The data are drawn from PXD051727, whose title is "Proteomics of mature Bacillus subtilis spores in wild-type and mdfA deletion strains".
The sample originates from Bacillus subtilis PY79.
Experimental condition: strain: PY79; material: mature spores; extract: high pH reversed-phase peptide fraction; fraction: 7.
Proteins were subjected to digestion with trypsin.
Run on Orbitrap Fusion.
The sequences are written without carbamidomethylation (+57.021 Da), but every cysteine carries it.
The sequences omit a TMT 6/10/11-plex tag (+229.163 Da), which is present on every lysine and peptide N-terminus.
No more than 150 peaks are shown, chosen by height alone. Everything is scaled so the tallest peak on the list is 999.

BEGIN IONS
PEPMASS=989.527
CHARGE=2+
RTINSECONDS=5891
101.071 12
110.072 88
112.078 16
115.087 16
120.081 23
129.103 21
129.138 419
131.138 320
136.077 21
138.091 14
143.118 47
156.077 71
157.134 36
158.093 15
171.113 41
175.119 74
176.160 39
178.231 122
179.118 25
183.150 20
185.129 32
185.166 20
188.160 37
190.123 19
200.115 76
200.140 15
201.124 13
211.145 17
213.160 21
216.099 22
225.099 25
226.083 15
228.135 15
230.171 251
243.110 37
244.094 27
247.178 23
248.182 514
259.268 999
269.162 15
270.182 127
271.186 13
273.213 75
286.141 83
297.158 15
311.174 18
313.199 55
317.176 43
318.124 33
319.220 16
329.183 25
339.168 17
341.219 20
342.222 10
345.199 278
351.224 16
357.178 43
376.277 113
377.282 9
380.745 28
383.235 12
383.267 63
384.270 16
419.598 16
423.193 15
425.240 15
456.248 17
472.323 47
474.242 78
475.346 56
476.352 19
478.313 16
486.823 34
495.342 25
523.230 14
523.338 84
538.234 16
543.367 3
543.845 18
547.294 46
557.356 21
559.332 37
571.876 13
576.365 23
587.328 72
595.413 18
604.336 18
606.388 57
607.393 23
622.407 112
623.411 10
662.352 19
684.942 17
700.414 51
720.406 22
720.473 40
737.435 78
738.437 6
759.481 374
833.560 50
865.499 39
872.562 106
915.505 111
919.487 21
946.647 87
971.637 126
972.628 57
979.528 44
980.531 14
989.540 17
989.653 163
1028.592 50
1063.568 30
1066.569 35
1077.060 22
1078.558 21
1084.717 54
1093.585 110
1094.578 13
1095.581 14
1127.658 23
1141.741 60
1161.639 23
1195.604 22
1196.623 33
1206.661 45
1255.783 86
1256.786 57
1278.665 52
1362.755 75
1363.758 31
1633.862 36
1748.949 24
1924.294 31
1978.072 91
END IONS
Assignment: N(+0.98)ELITNLVNTLSTCR
Assignment confidence: 75%
Peak labels:
175.119,y1
523.230,y4
1063.568,y9
1278.665,y11
1633.862,y14
345.199,b1
474.242,b2
587.328,b3
700.414,b4
915.505,b6
1028.592,b7
1127.658,b8
158.093,y1-17
318.124,y2-17
559.332,a3
989.540,precursor^2+
1978.072,precursor
230.171,cleaved tag
129.138,reporter
131.138,reporter